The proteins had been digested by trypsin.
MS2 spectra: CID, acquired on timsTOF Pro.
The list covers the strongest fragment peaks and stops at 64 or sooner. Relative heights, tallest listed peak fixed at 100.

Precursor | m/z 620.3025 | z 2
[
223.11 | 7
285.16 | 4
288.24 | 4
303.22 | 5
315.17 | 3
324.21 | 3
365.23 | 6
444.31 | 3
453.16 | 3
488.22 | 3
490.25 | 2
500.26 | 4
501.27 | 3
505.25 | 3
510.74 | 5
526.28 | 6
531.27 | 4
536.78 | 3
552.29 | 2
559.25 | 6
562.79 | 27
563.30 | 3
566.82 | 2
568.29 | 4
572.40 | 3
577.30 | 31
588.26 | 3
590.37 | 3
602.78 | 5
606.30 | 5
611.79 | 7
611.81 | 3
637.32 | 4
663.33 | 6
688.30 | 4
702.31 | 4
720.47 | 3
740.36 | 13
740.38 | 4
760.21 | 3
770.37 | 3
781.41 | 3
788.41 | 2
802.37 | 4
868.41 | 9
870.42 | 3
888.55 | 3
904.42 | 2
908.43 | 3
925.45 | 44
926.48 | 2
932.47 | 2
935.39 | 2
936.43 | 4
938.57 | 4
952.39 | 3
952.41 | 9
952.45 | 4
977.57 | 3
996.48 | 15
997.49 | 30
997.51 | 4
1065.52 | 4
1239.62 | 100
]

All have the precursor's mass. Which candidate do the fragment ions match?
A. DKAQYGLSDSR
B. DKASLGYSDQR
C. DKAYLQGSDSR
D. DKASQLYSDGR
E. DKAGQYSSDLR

Choice E (DKAGQYSSDLR).

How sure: 99%
Interpreted peaks: 577.30 (y5) | 740.36 (y6) | 868.41 (y7) | 925.45 (y8) | 996.48 (y9) | 562.79 (y10(2+)) | 315.17 (b3) | 500.26 (b5) | 952.39 (b9) | 908.43 (y8-NH3) | 935.39 (b9-NH3) | 611.79 (p-NH3(2+)) | 453.16 (internal-YSSD)